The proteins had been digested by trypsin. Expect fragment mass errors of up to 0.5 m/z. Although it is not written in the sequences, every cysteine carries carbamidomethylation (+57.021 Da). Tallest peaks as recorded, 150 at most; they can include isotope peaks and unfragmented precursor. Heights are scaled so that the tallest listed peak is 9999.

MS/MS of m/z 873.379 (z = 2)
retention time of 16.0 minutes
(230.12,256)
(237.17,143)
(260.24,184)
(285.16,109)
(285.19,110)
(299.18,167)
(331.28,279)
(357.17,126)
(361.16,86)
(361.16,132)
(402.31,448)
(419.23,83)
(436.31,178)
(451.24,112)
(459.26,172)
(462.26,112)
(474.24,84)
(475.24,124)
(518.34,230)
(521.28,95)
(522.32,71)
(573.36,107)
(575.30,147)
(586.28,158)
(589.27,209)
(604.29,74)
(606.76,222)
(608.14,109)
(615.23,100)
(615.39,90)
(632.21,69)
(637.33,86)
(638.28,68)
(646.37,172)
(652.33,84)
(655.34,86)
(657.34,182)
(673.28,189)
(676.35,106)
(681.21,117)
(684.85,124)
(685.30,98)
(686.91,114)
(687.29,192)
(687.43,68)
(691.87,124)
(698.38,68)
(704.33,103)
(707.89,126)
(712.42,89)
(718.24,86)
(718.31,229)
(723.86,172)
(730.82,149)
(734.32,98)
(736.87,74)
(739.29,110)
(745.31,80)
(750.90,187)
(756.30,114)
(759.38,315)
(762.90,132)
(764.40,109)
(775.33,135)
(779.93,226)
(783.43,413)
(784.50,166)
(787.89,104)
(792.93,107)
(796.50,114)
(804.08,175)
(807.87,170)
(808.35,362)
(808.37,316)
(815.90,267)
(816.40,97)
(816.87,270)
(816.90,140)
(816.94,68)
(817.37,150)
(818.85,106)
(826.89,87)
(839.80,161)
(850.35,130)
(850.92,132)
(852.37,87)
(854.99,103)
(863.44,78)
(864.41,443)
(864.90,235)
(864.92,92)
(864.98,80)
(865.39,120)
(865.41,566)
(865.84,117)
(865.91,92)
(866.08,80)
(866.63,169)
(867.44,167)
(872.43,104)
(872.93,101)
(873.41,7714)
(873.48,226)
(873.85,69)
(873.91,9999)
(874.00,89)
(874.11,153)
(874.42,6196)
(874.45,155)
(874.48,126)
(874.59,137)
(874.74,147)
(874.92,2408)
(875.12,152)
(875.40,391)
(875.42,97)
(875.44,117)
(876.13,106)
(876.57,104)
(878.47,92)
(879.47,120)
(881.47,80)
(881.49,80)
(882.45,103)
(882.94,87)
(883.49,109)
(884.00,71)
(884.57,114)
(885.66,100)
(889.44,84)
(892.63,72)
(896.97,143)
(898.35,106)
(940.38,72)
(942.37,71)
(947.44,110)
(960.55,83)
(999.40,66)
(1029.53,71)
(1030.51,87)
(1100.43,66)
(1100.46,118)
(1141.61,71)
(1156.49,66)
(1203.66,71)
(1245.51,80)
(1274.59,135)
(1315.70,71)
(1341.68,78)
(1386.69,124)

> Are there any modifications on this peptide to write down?
No, none.

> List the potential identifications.
DGGMLDEMNHEDAAKL [0.99]

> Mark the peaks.
230.12 -> b3 | 260.24 -> y2 | 331.28 -> y3 | 361.16 -> b4 | 402.31 -> y4 | 474.24 -> b5 | 589.27 -> b6 | 646.37 -> y6 | 718.31 -> b7 | 783.43 -> y7 | 784.50 -> y7 13C | 807.87 -> b15++ | 815.90 -> y15++ | 864.41 -> p-H2O++ | 879.47 -> y8-H2O | 1100.46 -> b10

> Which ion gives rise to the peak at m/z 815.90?
mz=815.90; ion=y15++; description=the last 15 residues (GGMLDEMNHEDAAKL), charge 2+

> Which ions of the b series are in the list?
b3, b4, b5, b6, b7, b10 and b15.

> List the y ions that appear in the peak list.
y2, y3, y4, y6, y7 and y15.

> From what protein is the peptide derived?
Signal recognition particle receptor subunit alpha homolog (SRP101, P32916), residues 213 to 228.